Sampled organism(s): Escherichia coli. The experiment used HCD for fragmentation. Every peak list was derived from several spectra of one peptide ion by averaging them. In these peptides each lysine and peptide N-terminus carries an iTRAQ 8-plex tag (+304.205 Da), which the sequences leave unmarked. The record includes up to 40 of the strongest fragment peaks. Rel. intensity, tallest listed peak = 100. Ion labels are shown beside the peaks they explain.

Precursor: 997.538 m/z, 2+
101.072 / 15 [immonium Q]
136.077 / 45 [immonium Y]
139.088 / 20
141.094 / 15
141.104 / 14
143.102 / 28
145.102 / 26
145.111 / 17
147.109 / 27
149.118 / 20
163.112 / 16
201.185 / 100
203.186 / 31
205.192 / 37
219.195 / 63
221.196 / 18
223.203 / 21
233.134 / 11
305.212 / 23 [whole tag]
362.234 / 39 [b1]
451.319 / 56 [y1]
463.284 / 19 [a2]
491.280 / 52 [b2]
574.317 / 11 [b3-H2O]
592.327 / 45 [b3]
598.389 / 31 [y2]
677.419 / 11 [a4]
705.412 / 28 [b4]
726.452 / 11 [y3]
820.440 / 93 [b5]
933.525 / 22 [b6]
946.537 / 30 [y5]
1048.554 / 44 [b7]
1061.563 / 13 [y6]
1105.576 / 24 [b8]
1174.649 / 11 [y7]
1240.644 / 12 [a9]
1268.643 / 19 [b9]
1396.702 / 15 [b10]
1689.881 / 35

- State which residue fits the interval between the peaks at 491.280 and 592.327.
  The difference is 101.047, which corresponds to threonine (T), residue mass 101.048.

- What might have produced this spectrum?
  GETIDIDGYQFK
Match probability: 0.99